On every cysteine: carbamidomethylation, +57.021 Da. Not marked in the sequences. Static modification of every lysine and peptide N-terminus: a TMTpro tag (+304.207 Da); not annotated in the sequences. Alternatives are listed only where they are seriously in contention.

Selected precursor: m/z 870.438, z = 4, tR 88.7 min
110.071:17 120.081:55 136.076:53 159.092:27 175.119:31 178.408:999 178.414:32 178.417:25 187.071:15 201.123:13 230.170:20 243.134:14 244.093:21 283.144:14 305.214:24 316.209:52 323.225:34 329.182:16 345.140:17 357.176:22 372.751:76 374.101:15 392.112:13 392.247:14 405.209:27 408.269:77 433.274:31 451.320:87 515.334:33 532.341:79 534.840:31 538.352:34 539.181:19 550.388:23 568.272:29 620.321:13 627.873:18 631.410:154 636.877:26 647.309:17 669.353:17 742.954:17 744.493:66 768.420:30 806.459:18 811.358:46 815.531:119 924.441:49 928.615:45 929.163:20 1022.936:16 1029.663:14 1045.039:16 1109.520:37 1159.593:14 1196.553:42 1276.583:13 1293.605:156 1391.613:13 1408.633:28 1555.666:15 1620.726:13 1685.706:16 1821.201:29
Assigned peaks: 1293.605 (y11) | 631.410 (b3) | 815.531 (b5) | 532.341 (b2) | 744.493 (b4) | 120.081 (imm. F) | 136.076 (imm. Y) | 924.441 (y7) | 811.358 (y6) | 928.615 (b6) | 1196.553 (y10) | 1109.520 (y9) | 175.119 (y1) | 433.274 (b1) | 568.272 (y4) | 1408.633 (y12) | 405.209 (y3) | 305.214 (intact tag) | 357.176 (internal-LNE) | 244.093 (internal-GGE) | 539.181 (internal-FEM(ox)D) | 647.309 (y11²⁺) | 345.140 (internal-TGGE) | 329.182 (internal-LTGG) | 374.101 (internal-EM(ox)D-H2O) | 1555.666 (y13) | 1029.663 (b7) | 1391.613 (y12-NH3) | 1276.583 (y11-NH3) | 392.112 (internal-EM(ox)D)
Candidate: QVVIALTGGELVYFEM(ox)DPSGQLNEYTER
Est. probability: 0.99
Formula: C148[13C]7H241N35[15N]2O51S
Monoisotopic mass: 3477.7298 Da
Bonds covered: 17 of 27
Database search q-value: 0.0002
Source protein: Splicing factor 3B subunit 3 (SF3B3, Q15393)
Protein positions: 553-580
Order not shown by the fragments: G8-E15, G20-Q21, N23-E24, T26-E27

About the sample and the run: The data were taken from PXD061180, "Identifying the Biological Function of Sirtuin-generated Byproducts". Organism: Homo sapiens. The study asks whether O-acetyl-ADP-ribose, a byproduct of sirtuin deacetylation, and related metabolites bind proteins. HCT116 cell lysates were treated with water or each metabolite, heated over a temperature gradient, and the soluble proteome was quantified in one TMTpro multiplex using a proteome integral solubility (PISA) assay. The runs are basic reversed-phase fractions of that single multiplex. Conditions of this sample: strain: HCT116; material: cell lysate; extract: soluble fraction after 48-58 °C heat gradient; multiplexed treatments: water control, O-acetyl-ADP-ribose, ADP-ribose, nicotinamide, NAD, AMP (1 mM each). Enzyme used for proteolysis: trypsin. Mass spectrometer: Orbitrap Fusion Lumos. Fragmentation method: HCD.